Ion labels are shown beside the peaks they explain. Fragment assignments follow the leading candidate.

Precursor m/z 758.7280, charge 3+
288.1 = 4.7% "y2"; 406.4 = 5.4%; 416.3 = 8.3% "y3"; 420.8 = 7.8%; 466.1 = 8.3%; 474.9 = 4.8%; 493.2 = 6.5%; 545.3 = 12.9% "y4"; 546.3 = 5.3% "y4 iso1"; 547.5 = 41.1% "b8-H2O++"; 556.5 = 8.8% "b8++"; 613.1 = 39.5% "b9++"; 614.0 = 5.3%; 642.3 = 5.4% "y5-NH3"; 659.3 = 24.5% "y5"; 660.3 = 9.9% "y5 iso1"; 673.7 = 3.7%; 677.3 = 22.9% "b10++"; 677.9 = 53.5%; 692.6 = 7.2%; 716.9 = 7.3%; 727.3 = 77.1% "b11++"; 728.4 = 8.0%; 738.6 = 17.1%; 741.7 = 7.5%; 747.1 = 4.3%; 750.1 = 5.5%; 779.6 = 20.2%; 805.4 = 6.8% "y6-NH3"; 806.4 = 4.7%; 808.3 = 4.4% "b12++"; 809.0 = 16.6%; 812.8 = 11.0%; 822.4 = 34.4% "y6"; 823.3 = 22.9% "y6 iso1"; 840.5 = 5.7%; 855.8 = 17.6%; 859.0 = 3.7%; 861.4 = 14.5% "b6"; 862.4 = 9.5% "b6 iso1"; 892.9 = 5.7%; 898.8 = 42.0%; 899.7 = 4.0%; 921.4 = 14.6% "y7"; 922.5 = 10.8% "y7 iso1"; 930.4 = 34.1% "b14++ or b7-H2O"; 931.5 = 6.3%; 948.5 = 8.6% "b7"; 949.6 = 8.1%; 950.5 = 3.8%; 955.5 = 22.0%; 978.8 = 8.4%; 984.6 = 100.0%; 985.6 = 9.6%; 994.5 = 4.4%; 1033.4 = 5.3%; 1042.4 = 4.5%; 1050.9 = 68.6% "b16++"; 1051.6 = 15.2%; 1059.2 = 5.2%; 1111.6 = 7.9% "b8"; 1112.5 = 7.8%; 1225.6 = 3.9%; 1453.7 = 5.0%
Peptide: [+229.1629]-IC[+57.0215]STAVSYLEVYNEQIR (99%)
Mods: a TMT 6/10/11-plex tag on the N-terminus and carbamidomethylation on C2 | Chemical formula: C97[13C]4H161N24[15N]O32S | Precursor error: +2.5 ppm | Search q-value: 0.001 | Protein's organism: Homo sapiens | Precursor neutral mass: 2273.162 Da

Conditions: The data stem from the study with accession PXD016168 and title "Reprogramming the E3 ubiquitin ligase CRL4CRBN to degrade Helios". Organism(s): Homo sapiens. Sample details: run type: fraction series; strain: Jurkat; material: cells; health: T-cell acute lymphoblastic leukemia cell line; time: 4 hours; tmt channels: vehicle (DMSO) x3, ALV1 1 µM, ALV2 1 µM; fraction: 5. Digested with trypsin. Peptides were fragmented with CID and the spectra were recorded on Orbitrap Fusion Lumos. Fragments were measured at unit resolution, so match them within 0.5 m/z.